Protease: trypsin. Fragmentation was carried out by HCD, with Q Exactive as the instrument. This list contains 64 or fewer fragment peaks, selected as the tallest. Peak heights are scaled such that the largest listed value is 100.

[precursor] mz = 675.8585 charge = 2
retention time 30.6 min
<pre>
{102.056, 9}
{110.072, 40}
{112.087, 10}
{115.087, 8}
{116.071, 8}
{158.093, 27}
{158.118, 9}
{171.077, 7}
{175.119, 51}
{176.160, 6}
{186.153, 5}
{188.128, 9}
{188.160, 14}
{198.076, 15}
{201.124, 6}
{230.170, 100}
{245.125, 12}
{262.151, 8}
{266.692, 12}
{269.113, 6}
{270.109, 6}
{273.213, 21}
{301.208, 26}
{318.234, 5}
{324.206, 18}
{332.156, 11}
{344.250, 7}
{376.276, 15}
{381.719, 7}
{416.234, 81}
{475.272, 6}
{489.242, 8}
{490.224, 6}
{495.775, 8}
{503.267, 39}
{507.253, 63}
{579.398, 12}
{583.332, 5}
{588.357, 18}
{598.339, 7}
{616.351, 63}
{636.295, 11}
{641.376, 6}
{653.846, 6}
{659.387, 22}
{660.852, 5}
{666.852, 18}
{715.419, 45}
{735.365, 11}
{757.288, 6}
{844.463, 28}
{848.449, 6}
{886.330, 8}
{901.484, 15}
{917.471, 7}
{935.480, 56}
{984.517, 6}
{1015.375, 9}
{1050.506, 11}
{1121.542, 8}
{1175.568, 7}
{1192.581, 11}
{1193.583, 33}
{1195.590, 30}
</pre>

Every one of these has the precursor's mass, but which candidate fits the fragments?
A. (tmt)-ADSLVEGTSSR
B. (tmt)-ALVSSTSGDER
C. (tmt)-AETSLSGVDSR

Option A: (tmt)-ADSLVEGTSSR. Matched b and y ions by option: 15 for A, 3 for B and 4 for C.

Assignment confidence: firm
Labelled peaks:
ion	m/z
y(1)	175.12
y(2)	262.15
y(5)	507.25
y(6)	636.30
y(7)	735.37
y(8)	848.45
y(9)	935.48
y(10)	1050.51
b(1)	301.21
b(2)	416.23
b(3)	503.27
b(4)	616.35
b(5)	715.42
b(6)	844.46
b(7)	901.48
y(1)-NH3	158.09
y(2)-NH3	245.13
y(3)-NH3	332.16
y(5)-H2O	489.24
y(5)-NH3	490.22
y(9)-H2O	917.47
b(4)-H2O	598.34
b(8)-H2O	984.52
a(1)	273.21
a(3)	475.27
a(4)	588.36
precursor-H2O²⁺	666.85
int. SL	201.12
imm E	102.06
imm R-NH3	112.09
intact tag	230.17